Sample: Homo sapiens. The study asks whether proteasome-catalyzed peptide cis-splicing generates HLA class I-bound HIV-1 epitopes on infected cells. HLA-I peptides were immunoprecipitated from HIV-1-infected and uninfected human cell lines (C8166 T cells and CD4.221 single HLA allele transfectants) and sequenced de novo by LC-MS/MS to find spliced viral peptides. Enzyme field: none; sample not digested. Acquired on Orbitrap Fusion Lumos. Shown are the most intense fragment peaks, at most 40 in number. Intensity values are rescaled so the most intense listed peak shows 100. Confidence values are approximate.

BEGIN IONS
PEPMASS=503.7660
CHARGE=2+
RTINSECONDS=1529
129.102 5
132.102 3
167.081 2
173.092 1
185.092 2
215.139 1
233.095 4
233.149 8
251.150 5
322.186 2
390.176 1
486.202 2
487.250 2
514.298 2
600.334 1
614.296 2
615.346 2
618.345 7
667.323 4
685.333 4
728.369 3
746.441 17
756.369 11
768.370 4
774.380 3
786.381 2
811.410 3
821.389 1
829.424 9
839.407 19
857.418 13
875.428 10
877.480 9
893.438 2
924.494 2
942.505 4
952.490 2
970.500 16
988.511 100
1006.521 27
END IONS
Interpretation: EMKDKAATL (near certain)
Mods: none
Chemical formula: C42H75N11O15S
Precursor mass error: +1.0 ppm
Cleavages seen: 5 of 8
Source protein: Alpha- and gamma-adaptin-binding protein p34 (AAGAB, Q6PD74)
Measured neutral mass: 1005.517 Da
Residues whose order the peaks leave open: D4-A7
Peak annotations: 132.102 y1 +L | 233.149 y2 +T | 618.345 y6 | 746.441 y7 +K | 877.480 y8 +M | 774.380 b7 | 875.428 b8 +T | 215.139 y2-H2O | 600.334 y6-H2O | 486.202 b4-H2O | 614.296 b5-H2O | 685.333 b6-H2O | 756.369 b7-H2O | 857.418 b8-H2O | 233.095 a2 | 1006.521 prec